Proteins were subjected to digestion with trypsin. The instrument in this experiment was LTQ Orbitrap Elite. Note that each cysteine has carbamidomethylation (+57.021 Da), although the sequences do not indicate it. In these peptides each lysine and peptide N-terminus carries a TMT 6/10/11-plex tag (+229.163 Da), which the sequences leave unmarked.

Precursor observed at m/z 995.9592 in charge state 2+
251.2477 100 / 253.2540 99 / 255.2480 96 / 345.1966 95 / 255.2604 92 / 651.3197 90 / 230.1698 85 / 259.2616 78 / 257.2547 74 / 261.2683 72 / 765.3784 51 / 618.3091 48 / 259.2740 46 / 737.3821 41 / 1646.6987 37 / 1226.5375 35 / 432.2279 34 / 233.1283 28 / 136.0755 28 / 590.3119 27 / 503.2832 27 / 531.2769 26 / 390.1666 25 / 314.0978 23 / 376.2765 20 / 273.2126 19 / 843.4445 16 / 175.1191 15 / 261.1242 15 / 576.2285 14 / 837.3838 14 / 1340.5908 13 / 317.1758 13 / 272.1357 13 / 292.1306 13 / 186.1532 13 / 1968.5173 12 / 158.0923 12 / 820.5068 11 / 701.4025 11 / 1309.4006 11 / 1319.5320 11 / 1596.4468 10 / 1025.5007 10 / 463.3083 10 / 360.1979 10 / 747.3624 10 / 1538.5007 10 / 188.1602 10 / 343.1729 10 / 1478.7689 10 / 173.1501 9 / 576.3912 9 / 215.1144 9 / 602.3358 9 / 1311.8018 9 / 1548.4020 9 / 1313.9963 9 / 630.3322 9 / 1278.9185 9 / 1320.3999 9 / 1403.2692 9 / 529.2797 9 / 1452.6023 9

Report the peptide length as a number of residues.
It contains 16 residues.

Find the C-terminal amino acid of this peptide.
That is arginine (R).

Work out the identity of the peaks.
175.12: y_1 +R, 360.20: y_4 +AGG, 651.32: y_7 +YGA, 837.38: y_9 +AD, 1226.54: y_12 +PYE, 1646.70: y_15 +WSF, 345.20: b_1 +D, 531.28: b_2 +W, 618.31: b_3 +S, 765.38: b_4 +F, 1025.50: b_6 +PY, 1340.59: b_9 +EAD, 158.09: y_1-NH3, 215.11: y_2-NH3, 272.14: y_3-NH3, 343.17: y_4-NH3, 747.36: b_4-H2O, 503.28: a_2, 590.31: a_3, 737.38: a_4, 292.13: int. YGA, 390.17: int. PYE, 576.23: int. PYEAD, 136.08: imm Y, 230.17: whole tag

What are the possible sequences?
DWSFPYEADYGAAGGR
How sure: firm
Probably co-isolated: SDPTVNMVDIDLSK, 2+, precursor 996.54. Ions: 376.28: y_1, 432.23: b_2, 463.31: y_2, 529.28: b_3, 576.39: y_3, 630.33: b_4, 843.44: b_6